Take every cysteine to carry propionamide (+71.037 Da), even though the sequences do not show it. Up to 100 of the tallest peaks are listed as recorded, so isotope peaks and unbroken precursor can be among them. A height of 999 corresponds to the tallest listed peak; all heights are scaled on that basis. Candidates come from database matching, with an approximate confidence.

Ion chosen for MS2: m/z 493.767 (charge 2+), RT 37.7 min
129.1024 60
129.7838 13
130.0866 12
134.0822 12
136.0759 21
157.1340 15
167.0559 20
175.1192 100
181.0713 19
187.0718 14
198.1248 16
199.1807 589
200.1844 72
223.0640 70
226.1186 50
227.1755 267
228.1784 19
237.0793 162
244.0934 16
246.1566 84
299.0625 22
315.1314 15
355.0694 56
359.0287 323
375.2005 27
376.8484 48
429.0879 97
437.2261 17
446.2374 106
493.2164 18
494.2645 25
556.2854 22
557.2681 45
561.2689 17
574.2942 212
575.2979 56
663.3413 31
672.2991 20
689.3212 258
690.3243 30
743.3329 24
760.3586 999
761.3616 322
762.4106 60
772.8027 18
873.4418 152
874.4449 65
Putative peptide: LLADQAEAR
Reliability: almost certain
Competing matches: none in contention
Elemental formula: C41H71N13O15 | Calculated mass: 985.5193 Da | Bond coverage: 8 of 8 | Protein's organism: Homo sapiens | Order not fixed by the main ion series: none
Fragment annotation: y1 +R at 175.1192 | y2 +A at 246.1566 | y3 +E at 375.2005 | y4 +A at 446.2374 | y5 +Q at 574.2942 | y6 +D at 689.3212 | y7 +A at 760.3586 | y8 +L at 873.4418 | y8²⁺ at 437.2261 | b2 +LL at 227.1755 | y5-H2O at 556.2854 | y5-NH3 at 557.2681 | y6-NH3 at 672.2991 | y7-NH3 at 743.3329 | a2 at 199.1807 | int AD at 187.0718 | int DQ at 244.0934 | int ADQ at 315.1314 | a2 13C at 200.1844 | b2 13C at 228.1784 | y5 13C at 575.2979 | y6 13C at 690.3243 | y7 13C at 761.3616 | y8 13C at 874.4449

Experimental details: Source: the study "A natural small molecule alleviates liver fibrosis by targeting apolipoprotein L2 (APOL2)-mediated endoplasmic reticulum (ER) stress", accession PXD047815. The sample derives from Homo sapiens. Conditions of this sample: strain: LX-2; material: cell lysate; treatment: TGF-β1. The proteins had been digested by trypsin. Instrument and fragmentation method: Q Exactive, HCD.